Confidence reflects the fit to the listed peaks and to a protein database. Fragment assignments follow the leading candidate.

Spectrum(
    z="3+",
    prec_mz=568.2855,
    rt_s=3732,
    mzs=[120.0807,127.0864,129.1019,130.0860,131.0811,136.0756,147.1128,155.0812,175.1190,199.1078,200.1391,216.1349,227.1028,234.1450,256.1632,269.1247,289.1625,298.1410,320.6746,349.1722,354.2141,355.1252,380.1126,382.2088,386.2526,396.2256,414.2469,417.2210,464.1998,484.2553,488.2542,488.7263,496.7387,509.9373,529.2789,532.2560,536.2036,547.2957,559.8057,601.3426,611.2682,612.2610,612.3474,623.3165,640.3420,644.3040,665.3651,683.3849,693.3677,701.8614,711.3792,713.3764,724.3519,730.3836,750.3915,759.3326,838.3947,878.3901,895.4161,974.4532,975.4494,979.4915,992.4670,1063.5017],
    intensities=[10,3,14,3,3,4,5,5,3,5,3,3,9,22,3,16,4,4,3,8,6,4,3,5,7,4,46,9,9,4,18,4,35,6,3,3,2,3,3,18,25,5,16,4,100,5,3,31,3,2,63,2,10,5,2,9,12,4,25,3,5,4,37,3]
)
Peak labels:
120.0807	Imm-F
127.0864	int PG-28
129.1019	y1-18
130.0860	y1-17
147.1128	y1
155.0812	int PG
199.1078	int PE-28
216.1349	y2-18
227.1028	int PE
234.1450	y2
269.1247	int PGN
298.1410	int PEA
320.6746	b6^2
349.1722	y3
382.2088	int PGNL
386.2526	a4
414.2469	b4
464.1998	y4
496.7387	y9^2
529.2789	int PGNLF
532.2560	y10^2
611.2682	y5
612.3474	a6
623.3165	b6-17
640.3420	b6
644.3040	int PGNLFD
683.3849	a7
693.3677	b7-18
711.3792	b7
724.3519	y6
838.3947	y7
878.3901	y8-17
895.4161	y8
974.4532	y9-18
975.4494	y9-17
979.4915	b10
992.4670	y9
1063.5017	y10
Likeliest peptide: RSGLPEAPGNLFDDSK [very high, 99%]
PTMs: none
Molecular formula: C73H115N21O26
Theoretical neutral mass: 1701.8322 Da
Error: +1.4 ppm
Cleavages seen: 11 of 15
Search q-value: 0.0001
Protein: Uncharacterized protein (KIW84_053784, A0A9D5AH90)
Organism: Pisum sativum
Measured neutral mass: 1701.835 Da
Order taken from the database: R1-L4, P5-E6

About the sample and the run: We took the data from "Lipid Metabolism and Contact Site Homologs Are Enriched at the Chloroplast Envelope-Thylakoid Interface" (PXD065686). Origin (species): Lathyrus oleraceus. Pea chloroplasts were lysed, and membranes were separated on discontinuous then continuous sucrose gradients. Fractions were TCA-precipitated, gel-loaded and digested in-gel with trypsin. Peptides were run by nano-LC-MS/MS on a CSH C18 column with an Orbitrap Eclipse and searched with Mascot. Conditions of this sample: material: chloroplast membrane fraction; extract: sucrose gradient membrane fraction, in-gel tryptic digest. The enzyme used for digestion was trypsin. The instrument was Orbitrap Eclipse.